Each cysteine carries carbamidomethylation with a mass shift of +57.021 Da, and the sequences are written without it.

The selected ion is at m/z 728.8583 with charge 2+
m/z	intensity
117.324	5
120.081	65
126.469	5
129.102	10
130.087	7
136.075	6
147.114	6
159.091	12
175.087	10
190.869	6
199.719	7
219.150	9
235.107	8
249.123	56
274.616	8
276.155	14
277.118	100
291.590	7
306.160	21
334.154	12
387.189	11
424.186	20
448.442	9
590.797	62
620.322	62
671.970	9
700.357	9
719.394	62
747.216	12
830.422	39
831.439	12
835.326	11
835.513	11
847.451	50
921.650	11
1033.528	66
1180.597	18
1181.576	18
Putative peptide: FEFWQVSKEEK
Certainty: 99%
Modified residues: none | Monoisotopic mass: 1455.7034 Da | Matched intensity: 80% | Bond coverage: 7 of 10 | Protein match: Low density lipoprotein receptor adapter protein 1 (LDLRAP1, Q5SW96) | Species: Homo sapiens | Order taken from the database: F1-E2, S7-E9
Peaks accounted for: b2 at 277.118; y8 at 1033.528; imm(F) at 120.081; y6 at 719.394; y9^2+ at 590.797; y5 at 620.322; a2 at 249.123; y7 at 847.451; y7-NH3 at 830.422; internal FW-CO at 306.160; b3 at 424.186; y9 at 1180.597; y2 at 276.155; internal FW at 334.154; imm(W) at 159.091; y3-H2O at 387.189; y1-H2O at 129.102; y1-NH3 at 130.087; y1 at 147.114

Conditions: Sample organism: Homo sapiens. The method of fragmentation was HCD.